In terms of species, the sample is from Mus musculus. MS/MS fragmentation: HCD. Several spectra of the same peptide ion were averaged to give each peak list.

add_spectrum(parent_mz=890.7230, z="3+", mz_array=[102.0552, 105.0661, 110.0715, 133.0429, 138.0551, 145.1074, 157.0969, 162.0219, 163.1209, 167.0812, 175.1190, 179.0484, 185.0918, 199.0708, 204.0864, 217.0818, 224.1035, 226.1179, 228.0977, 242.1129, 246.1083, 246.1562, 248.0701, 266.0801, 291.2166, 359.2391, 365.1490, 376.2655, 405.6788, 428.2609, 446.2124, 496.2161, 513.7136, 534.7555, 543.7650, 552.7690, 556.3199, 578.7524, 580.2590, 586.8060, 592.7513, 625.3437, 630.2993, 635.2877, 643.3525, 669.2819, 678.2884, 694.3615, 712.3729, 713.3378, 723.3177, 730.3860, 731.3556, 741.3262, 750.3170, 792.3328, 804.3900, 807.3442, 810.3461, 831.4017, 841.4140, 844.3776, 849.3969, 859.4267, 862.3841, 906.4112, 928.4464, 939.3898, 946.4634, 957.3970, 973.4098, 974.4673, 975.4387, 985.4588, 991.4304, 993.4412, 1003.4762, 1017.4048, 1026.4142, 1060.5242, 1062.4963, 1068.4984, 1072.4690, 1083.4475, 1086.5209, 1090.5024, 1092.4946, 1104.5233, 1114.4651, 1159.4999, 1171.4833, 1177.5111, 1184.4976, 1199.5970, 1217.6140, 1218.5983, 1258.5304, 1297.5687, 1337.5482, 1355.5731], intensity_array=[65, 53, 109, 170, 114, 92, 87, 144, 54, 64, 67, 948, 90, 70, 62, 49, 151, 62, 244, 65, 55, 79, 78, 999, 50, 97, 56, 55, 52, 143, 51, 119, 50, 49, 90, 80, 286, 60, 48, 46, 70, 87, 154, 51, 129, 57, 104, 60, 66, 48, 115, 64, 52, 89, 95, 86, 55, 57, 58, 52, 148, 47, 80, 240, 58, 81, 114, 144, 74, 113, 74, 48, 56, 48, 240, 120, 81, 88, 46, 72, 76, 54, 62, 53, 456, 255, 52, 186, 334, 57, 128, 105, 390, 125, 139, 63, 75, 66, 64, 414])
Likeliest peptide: (+144.10)-TLS(+79.97)QSSESGTLPSGPPGHTMEVSC(+57.02)
Conf.: 98%
Modified residues: an iTRAQ 4-plex tag on the N-terminus, phosphorylation on S3 and carbamidomethylation on C24
Molecular formula: C103[13C]3H173N29[15N]O44PS2
Intensity explained: 62%
Bonds covered: 12 of 23
Residues the ladder does not order: S3-S5, S6-E7, S8-L11, P16-E21
Matched peaks:
- 102.0552: Imm-E
- 110.0715: Imm-H
- 133.0429: Imm-C(cam)
- 145.1074: intact tag
- 157.0969: internal PS-CO
- 167.0812: internal PS-H2O
- 179.0484: y1
- 185.0918: internal PS
- 199.0708: internal SE-H2O
- 217.0818: internal SE
- 224.1035: internal PSG-H2O
- 228.0977: internal SGT-H2O
- 242.1129: internal PSG
- 246.1083: internal SGT
- 246.1562: b1
- 248.0701: y2-H2O
- 266.0801: y2
- 359.2391: b2
- 365.1490: y3
- 428.2609: b3-H3PO4
- 556.3199: b4-H3PO4
- 643.3525: b5-H3PO4
- 669.2819: y13-H2O(2+)
- 678.2884: y13(2+)
- 713.3378: a5
- 723.3177: b5-H2O
- 730.3860: b6-H3PO4
- 741.3262: b5
- 810.3461: b6-H2O
- 859.4267: b7-H3PO4
- 939.3898: b7-H2O
- 946.4634: b8-H3PO4
- 957.3970: b7
- 974.4673: b19-H3PO4(2+)
- 1003.4762: b9-H3PO4
- 1017.4048: y9
- 1026.4142: b8-H2O
- 1083.4475: b9-H2O
- 1104.5233: b10-H3PO4
- 1114.4651: y10
- 1171.4833: y11
- 1184.4976: b10-H2O
- 1217.6140: b11-H3PO4
- 1218.5983: b11-H3PO4 13C
- 1258.5304: y12
- 1297.5687: b11-H2O
- 1337.5482: y13-H2O
- 1355.5731: y13